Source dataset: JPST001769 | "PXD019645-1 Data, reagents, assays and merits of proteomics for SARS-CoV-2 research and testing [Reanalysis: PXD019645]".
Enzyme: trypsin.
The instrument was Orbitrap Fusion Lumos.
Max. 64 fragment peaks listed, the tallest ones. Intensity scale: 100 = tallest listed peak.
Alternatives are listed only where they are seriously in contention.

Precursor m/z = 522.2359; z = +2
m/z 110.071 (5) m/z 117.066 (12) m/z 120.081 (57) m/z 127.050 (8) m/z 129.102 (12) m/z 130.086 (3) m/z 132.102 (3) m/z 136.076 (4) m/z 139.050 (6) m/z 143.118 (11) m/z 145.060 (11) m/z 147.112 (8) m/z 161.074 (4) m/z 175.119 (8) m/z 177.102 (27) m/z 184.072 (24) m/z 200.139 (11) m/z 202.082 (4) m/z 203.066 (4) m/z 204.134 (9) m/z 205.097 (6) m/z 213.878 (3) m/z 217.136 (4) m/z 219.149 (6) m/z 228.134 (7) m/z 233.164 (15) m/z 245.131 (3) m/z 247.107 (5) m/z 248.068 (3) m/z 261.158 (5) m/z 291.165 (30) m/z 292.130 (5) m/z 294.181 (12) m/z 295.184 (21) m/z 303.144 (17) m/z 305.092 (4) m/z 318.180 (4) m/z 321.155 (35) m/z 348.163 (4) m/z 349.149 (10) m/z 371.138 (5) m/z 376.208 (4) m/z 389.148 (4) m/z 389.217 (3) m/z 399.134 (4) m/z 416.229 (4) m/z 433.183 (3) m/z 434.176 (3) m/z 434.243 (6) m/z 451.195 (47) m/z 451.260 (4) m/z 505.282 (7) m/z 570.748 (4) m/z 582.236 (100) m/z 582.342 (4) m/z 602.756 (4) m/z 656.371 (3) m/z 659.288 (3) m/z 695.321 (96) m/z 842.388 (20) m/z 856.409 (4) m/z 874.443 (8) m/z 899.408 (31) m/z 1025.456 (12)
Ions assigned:
- 117.066: a_2
- 120.081: F immonium
- 127.050: b_2-H2O
- 129.102: y_1-H2O
- 130.086: y_1-NH3
- 145.060: b_2
- 147.112: y_1
- 177.102: int GF-CO
- 184.072: b_3-H2O
- 202.082: b_3
- 204.134: y_2
- 205.097: int GF
- 217.136: int IM-CO
- 233.164: int FI-CO
- 245.131: int IM
- 248.068: int C[+57.0215]S
- 261.158: int FI
- 291.165: y_3
- 292.130: int SGF
- 305.092: int C[+57.0215]SG
- 318.180: int GFI
- 321.155: a_4
- 348.163: y_6++
- 349.149: b_4
- 433.183: y_4-H2O
- 451.195: y_4
- 582.236: y_5
- 695.321: y_6
- 842.388: y_7
- 899.408: y_8
Shortlist: {"GSGFIMC[+57.0215]SGK": "99%"}
Formula: C43H70N12O14S2 | Error: -0.3 ppm | Intensity explained: 74%